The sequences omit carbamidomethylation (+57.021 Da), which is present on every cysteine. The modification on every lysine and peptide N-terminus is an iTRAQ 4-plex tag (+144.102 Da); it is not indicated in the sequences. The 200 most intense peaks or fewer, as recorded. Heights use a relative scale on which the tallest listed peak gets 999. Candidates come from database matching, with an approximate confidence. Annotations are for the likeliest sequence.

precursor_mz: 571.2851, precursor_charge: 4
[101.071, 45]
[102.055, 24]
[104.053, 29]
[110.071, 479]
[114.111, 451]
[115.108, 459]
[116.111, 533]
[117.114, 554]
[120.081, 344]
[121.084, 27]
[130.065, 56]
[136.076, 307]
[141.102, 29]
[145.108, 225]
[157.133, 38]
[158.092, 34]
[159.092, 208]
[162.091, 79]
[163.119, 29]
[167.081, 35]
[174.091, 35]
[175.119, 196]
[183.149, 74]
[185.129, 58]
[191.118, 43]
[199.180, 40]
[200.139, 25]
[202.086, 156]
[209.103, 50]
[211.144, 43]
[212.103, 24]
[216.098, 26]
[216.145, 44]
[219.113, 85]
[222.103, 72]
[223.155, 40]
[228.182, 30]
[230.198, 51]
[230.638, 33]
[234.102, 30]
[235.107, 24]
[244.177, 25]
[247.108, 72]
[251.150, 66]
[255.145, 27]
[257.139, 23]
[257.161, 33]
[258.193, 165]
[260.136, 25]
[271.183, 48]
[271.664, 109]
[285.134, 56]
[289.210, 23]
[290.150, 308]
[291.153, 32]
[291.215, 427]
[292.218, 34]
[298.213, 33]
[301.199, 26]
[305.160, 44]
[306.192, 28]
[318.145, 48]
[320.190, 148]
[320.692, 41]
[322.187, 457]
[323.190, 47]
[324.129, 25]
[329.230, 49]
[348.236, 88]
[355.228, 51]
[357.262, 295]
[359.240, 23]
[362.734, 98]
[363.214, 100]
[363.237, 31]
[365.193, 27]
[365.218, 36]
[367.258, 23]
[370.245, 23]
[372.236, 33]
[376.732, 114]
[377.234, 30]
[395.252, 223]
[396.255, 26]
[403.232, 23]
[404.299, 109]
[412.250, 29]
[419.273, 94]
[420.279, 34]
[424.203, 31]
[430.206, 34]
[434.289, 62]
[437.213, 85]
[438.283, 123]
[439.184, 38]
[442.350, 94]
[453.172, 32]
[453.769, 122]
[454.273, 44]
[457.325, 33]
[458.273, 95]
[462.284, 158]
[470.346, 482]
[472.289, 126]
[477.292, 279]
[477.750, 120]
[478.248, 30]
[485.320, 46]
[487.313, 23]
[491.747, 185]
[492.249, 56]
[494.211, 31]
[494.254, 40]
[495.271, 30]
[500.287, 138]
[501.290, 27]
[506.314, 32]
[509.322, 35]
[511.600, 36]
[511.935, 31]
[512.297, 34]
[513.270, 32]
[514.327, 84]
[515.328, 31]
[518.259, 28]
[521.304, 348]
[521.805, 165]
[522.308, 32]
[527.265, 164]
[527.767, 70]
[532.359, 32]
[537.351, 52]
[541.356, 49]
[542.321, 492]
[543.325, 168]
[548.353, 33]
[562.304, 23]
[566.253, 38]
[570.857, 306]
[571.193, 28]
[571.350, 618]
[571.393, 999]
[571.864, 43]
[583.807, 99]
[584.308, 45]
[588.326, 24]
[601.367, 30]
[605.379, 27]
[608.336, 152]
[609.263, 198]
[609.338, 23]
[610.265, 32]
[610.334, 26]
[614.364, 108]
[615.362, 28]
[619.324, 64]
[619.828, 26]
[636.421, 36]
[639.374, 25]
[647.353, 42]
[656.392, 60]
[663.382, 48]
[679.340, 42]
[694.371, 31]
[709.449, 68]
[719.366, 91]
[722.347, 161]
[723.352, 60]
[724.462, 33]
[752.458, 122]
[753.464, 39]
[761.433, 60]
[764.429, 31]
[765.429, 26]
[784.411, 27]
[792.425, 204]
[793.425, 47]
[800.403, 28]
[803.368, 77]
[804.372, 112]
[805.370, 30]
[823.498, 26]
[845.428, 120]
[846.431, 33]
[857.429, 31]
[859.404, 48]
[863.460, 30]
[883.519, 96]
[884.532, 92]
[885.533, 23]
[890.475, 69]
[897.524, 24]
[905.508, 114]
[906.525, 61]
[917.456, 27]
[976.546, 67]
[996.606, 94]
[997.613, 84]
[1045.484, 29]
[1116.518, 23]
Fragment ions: 117.114 = reporter | 116.111 = reporter | 110.071 = H immonium | 115.108 = reporter | 322.187 = y(2) | 114.111 = reporter | 120.081 = F immonium | 145.108 = cleaved tag | 159.092 = W immonium | 609.263 = y(5) | 175.119 = y(1) | 491.747 = b(7)++ | 527.265 = b(8)++ | 722.347 = y(6) | 845.428 = b(6) | 583.807 = b(9)++ | 437.213 = y(3) | 219.113 = y(3)++ | 527.767 = b(8)++ iso1 | 619.324 = b(10)++ | 723.352 = y(6) iso1 | 492.249 = b(7)++ iso1 | 329.230 = b(2) | 859.404 = y(7) | 323.190 = y(2) iso1 | 584.308 = b(9)++ iso1 | 305.160 = y(2)-NH3 | 216.145 = b(1) | 494.254 = internal WHLG | 158.092 = y(1)-NH3 | 430.206 = y(7)++ | 846.431 = b(6) iso1 | 610.265 = y(5) iso1 | 857.429 = b(14)-NH3++ | 1045.484 = y(8) | 518.259 = b(8)-H2O++ | 121.084 = F immonium iso1 | 619.828 = b(10)++ iso1 | 324.129 = internal DHA | 487.313 = a(3) | 1116.518 = y(9)
Top candidate: ALWTNDHALAWHLGDDFR (near certain, 99%)
Modifications: only the fixed ones | Bond coverage: 13 of 17 | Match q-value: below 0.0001 | Protein: Sushi domain-containing protein 2 (Susd2, Q9DBX3) | Residues: 262-279 | Protein's organism: Mus musculus

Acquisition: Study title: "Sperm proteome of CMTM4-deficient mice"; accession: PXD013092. Species of origin: Mus musculus. Experimental condition: material: sperm; itraq mix: Cmtm4 knockout and wild type. The protease used was trypsin. Run on Q Exactive.